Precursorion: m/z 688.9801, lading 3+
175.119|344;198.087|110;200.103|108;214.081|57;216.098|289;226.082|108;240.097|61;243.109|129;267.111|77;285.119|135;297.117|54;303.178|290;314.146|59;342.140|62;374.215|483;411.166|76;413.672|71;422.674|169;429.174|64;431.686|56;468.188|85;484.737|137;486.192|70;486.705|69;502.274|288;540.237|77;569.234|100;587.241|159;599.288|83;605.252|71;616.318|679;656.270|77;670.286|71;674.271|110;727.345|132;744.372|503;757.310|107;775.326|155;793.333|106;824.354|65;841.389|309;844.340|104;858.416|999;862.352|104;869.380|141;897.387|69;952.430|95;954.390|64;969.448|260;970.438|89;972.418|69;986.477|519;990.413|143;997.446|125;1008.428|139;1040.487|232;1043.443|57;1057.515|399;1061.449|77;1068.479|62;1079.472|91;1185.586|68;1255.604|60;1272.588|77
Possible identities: {"AGSSGSGTSTSQAQNQNQAQR": 0.99}
Modified residues: none
Elemental formula: C77H129N31O36
Theoretical neutral mass: 2063.9216 Da
Explained intensity: 75%
Backbone bonds with an ion: 13 of 20
Source protein: Uncharacterized protein (RvY_00879-1, A0A1D1ULI0)
Location: 632-652
Species: Ramazzottius varieornatus
Residues the ladder does not order: G2-S3, S4-T8, S9-T10, S11-Q12
Ions assigned:
175.119|344 (y1);198.087|110 (b3-H2O);200.103|108 (QA internal);214.081|57 (unknown);216.098|289 (b3);226.082|108 (unknown);240.097|61 (unknown);243.109|129 (QN internal);267.111|77 (unknown);285.119|135 (b4-H2O);297.117|54 (unknown);303.178|290 (y2);314.146|59 (AQN internal);342.140|62 (b5-H2O);374.215|483 (y3);411.166|76 (unknown);413.672|71 (unknown);422.674|169 (unknown);429.174|64 (b6-H2O);431.686|56 (unknown);468.188|85 (unknown);484.737|137 (unknown);486.192|70 (b7-H2O);486.705|69 (unknown);502.274|288 (y4);540.237|77 (unknown);569.234|100 (unknown);587.241|159 (b8-H2O);599.288|83 (y5-NH3);605.252|71 (b8);616.318|679 (y5);656.270|77 (unknown);670.286|71 (unknown);674.271|110 (b9-H2O);727.345|132 (y6-NH3);744.372|503 (y6);757.310|107 (unknown);775.326|155 (b10-H2O);793.333|106 (b10);824.354|65 (unknown);841.389|309 (y7-NH3);844.340|104 (unknown);858.416|999 (y7);862.352|104 (b11-H2O);869.380|141 (unknown);897.387|69 (unknown);952.430|95 (unknown);954.390|64 (unknown);969.448|260 (y8-NH3);970.438|89 (unknown);972.418|69 (unknown);986.477|519 (y8);990.413|143 (b12-H2O);997.446|125 (y20++);1008.428|139 (b12);1040.487|232 (y9-NH3);1043.443|57 (unknown);1057.515|399 (y9);1061.449|77 (b13-H2O);1068.479|62 (unknown);1079.472|91 (unknown);1185.586|68 (unknown);1255.604|60 (unknown);1272.588|77 (unknown)

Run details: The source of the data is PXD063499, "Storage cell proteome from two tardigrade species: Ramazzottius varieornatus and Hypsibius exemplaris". The study's record names Ramazzottius varieornatus and Hypsibius exemplaris. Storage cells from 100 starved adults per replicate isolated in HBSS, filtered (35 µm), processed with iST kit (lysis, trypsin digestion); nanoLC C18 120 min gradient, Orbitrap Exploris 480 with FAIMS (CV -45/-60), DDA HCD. Experimental condition: material: storage cells; treatment: starved 48 h. Protease: trypsin. Fragmentation by HCD; spectra measured on Orbitrap Exploris 480.